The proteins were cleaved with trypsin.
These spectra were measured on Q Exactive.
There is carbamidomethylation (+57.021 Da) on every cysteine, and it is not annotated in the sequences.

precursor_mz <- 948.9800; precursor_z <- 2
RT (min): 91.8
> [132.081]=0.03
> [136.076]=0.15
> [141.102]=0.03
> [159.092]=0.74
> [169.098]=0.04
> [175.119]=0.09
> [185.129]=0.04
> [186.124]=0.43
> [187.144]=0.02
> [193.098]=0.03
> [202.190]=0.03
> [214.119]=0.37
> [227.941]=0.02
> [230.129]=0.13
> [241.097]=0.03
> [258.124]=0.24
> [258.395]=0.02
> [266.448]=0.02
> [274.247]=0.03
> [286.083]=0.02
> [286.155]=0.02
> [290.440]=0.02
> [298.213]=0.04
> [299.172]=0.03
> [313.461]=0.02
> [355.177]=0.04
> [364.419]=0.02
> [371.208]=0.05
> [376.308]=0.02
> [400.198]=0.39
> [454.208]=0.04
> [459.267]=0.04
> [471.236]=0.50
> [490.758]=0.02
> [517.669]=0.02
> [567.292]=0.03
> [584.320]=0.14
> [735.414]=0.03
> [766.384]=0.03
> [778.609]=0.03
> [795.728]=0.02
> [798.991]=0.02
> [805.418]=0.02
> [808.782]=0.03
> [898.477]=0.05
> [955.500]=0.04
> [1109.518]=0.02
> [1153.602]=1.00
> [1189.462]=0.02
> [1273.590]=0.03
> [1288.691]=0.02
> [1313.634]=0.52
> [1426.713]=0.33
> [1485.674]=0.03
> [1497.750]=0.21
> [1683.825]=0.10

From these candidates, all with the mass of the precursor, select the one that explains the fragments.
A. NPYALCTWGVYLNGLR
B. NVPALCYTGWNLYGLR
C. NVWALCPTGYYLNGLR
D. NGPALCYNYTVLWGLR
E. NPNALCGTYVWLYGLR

Which one? C, NVWALCPTGYYLNGLR. Matched b and y ions: 3 for A, 4 for B, 14 for C, 1 for D and 1 for E.

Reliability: 99%
Fragment matches:
1153.60	y(10)
159.09	imm(W)
1313.63	y(11)
471.24	b(4)
186.12	a(2)
400.20	b(3)
214.12	b(2)
1426.71	y(12)
258.12	int WA
1497.75	y(13)
136.08	imm(Y)
584.32	b(5)
230.13	int WA-28
1683.83	y(14)
175.12	y(1)
371.21	int WAL
898.48	y(7)
185.13	int AL
459.27	y(4)
454.21	b(4)-17
955.50	y(8)
567.29	b(5)-17
735.41	y(6)
286.16	int VW